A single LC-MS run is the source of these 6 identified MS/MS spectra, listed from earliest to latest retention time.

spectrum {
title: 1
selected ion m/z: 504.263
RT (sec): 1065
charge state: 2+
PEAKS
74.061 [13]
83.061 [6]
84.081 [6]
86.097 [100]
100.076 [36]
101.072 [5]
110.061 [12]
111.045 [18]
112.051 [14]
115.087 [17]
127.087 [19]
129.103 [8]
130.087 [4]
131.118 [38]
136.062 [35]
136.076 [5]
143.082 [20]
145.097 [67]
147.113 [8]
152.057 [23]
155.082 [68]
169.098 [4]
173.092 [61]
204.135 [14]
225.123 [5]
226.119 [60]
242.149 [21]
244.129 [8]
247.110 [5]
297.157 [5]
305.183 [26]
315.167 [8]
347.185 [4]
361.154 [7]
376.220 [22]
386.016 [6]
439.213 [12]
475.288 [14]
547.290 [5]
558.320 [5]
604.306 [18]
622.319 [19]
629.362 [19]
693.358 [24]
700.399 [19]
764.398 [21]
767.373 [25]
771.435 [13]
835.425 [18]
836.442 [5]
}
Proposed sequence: ATAAAM[+15.9949]VATGK
Conf.: 99%
Lower-ranked matches: -
Molecular formula: C41H74N12O15S | Protein's organism: Phaeocystis antarctica
Fragment annotation:
ion	m/z
y1	147.11
y2	204.14
y3	305.18
y4	376.22
y5	475.29
y6	622.32
y7	693.36
y7 2+	347.19
y8	764.40
b2	173.09
b3	244.13
b4	315.17
y1-H2O	129.10
y1-NH3	130.09
y7-CH4SO	629.36
y8-CH4SO	700.40
y9-CH4SO	771.44
b2-H2O	155.08
b3-H2O	226.12
b4-H2O	297.16
a2	145.10
internal AA-CO	115.09
internal AA	143.08
internal M[+15.9949]V	247.11
internal AAAM[+15.9949]	361.15
immonium T	74.06
immonium K-NH3	84.08

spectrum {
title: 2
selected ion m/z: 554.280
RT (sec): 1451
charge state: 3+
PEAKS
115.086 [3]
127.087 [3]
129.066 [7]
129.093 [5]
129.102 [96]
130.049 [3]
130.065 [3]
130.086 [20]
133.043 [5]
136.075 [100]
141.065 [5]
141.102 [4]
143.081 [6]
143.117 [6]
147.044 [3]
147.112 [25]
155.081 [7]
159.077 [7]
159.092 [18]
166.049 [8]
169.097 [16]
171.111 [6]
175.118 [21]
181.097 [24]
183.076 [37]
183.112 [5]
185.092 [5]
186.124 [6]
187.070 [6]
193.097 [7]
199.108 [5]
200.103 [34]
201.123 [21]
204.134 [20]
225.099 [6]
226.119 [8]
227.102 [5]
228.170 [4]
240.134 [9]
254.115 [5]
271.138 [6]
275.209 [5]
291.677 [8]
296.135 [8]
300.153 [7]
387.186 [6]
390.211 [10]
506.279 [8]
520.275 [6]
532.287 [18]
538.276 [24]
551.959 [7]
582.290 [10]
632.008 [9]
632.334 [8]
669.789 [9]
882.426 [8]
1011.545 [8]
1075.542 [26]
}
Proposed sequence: AQADISPEQM[+15.9949]AEVKK
Conf.: 90%
Lower-ranked matches: -
Molecular formula: C69H117N19O26S | Protein's organism: Phaeocystis antarctica
Fragment annotation:
ion	m/z
y1	147.11
y2	275.21
y9	1075.54
y9 2+	538.28
b2	200.10
b3	271.14
y1-H2O	129.10
y1-NH3	130.09
y9-CH4SO	1011.55
y9-CH4SO 2+	506.28
b2-NH3	183.08
b3-NH3	254.12
internal ADI	300.15
internal ADIS	387.19

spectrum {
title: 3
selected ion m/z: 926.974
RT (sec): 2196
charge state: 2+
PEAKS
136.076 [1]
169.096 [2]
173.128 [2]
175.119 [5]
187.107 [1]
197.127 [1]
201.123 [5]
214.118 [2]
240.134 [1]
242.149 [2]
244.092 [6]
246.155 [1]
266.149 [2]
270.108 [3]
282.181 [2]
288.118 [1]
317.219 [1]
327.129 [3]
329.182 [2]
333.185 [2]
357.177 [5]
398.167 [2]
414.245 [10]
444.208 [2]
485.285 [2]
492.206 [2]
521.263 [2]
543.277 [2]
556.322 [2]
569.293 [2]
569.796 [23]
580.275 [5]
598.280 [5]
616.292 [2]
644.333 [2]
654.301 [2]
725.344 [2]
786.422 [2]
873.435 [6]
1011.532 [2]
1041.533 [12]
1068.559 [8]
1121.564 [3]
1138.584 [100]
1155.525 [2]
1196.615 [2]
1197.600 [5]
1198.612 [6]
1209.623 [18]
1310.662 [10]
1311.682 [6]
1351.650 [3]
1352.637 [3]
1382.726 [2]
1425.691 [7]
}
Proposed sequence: VSLQDTAPPASTEAAPAAR
Conf.: 99%
Lower-ranked matches: -
Molecular formula: C78H129N23O29 | Protein's organism: Phaeocystis antarctica
Fragment annotation:
ion	m/z
y1	175.12
y2	246.16
y4	414.25
y5	485.29
y6	556.32
y8	786.42
y9	873.44
y11	1041.53
y11 2+	521.26
y12	1138.58
y12 2+	569.80
y13	1209.62
y14	1310.66
y15	1425.69
b2	187.11
b5	543.28
b6	644.33
y12-NH3	1121.56
b2-H2O	169.10
b3-H2O	282.18
b14-NH3	1351.65
internal SL-CO	173.13
internal SL	201.12
internal AAP	240.13
internal LQ	242.15
internal QD	244.09
internal APP	266.15
internal DTA-H2O	270.11
internal DTA	288.12
internal SLQ	329.18
internal LQD	357.18
internal SLQD	444.21

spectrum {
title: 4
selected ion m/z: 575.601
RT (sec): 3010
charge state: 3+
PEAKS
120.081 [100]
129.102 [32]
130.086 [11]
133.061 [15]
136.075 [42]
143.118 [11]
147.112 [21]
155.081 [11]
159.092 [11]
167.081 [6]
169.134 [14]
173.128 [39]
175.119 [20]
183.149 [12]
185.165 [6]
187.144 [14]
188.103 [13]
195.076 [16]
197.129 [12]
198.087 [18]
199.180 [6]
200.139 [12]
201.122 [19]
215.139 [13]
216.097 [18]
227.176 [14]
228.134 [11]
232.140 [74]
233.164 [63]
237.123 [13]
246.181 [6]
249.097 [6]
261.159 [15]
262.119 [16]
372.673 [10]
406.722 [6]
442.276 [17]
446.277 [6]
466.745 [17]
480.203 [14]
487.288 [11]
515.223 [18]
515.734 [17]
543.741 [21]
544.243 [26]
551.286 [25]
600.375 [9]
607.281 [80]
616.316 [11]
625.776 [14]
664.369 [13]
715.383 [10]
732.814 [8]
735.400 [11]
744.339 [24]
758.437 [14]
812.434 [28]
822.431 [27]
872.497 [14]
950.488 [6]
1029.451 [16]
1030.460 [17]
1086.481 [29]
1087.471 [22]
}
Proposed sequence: IFNTYGPGMHPYDGR
Conf.: 99%
Lower-ranked matches: -
Molecular formula: C78H109N21O22S | Protein's organism: Phaeocystis antarctica
Fragment annotation:
ion	m/z
y1	175.12
y2	232.14
y5	607.28
y6	744.34
y6 2+	372.67
y9	1029.45
y9 2+	515.22
y10	1086.48
y10 2+	543.74
y13 2+	732.81
b2	261.16
a2	233.16
internal GP	155.08
internal NT-CO	188.10
internal NT-H2O	198.09
internal NT	216.10
internal FN	262.12
immonium F	120.08
immonium Y	136.08
y10 2+ iso1	544.24
y9 iso1	1030.46
Further peaks fit a co-eluting peptide: SLQSAIASM[+15.9949]VK, charge 2, m/z 575.81; its peaks: y1 147.11, b2 201.12, y2 246.18, y5 551.29, y6 664.37, y7 735.40, y8 822.43, y9 950.49

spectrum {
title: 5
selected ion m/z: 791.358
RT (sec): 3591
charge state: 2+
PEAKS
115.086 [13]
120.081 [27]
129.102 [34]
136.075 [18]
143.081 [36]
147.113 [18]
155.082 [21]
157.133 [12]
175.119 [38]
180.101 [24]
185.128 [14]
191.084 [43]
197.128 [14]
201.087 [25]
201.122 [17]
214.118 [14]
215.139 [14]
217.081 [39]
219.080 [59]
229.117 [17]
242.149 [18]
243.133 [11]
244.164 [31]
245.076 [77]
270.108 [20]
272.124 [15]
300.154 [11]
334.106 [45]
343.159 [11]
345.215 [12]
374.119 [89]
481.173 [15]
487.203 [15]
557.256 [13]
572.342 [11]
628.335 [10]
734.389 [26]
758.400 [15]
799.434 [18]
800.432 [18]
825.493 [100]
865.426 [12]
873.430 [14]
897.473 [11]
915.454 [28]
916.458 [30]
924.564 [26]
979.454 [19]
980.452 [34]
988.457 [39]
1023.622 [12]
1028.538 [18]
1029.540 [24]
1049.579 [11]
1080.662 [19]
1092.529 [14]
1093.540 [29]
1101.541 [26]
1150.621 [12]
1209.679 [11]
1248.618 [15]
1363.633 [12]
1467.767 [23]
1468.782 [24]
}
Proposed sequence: M[+15.9949]ADFLDDGELNTPK
Conf.: 99%
Lower-ranked matches: -
Molecular formula: C67H104N16O26S
Fragment annotation:
ion	m/z
y1	147.11
y2	244.16
y3	345.22
y5	572.34
y7	758.40
y8	873.43
y9	988.46
y10	1101.54
y11	1248.62
y12	1363.63
b2	219.08
b3	334.11
b4	481.17
y1-H2O	129.10
b2-CH4SO	155.08
b3-CH4SO	270.11
a2	191.08
internal GEL	300.15
immonium F	120.08

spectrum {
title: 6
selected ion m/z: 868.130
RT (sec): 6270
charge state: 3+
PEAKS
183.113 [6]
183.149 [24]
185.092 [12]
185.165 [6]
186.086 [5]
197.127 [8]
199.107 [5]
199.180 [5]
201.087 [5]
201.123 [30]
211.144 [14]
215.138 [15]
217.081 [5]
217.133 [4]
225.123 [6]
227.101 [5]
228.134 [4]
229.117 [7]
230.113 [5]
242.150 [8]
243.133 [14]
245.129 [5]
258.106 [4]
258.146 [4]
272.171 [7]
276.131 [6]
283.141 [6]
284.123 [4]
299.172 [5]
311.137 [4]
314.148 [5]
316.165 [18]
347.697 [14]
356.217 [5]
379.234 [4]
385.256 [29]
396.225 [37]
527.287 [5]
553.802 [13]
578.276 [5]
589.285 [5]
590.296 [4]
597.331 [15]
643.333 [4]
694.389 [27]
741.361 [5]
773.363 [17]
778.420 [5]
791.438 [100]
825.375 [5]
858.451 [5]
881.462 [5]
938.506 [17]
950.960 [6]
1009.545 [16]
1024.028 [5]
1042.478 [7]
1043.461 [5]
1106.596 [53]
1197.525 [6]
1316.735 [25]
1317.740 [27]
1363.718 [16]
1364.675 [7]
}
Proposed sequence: SIVDENTEATLLPLPAFPPPDIPR
Conf.: 90%
Lower-ranked matches: -
Molecular formula: C119H188N28O37 | Protein's organism: Phaeocystis antarctica
Fragment annotation:
ion	m/z
y2	272.17
y3	385.26
y5	597.33
y5 2+	299.17
y6	694.39
y6 2+	347.70
y7	791.44
y7 2+	396.23
y8	938.51
y9	1009.55
y10	1106.60
y10 2+	553.80
y12	1316.74
b2	201.12
b2-H2O	183.11
b10-H2O	1042.48
b10-NH3	1043.46
internal LP-CO	183.15
internal TL-H2O	197.13
internal EA	201.09
internal LP	211.14
internal TL	215.14
internal FP-CO	217.13
internal DI	229.12
internal FP	245.13
internal PAF	316.17
internal PLPA	379.23
y12 iso1	1317.74

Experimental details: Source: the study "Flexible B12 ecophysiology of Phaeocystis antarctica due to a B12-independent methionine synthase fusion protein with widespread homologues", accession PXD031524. The sample was sourced from Phaeocystis antarctica. Tryptic digests of culture proteins; trap and C18 reverse-phase nano-LC (140 min gradient) on a Q Exactive Orbitrap, data-dependent top-10 MS2, label-free. The proteins had been digested by trypsin. Source instrument: Q Exactive.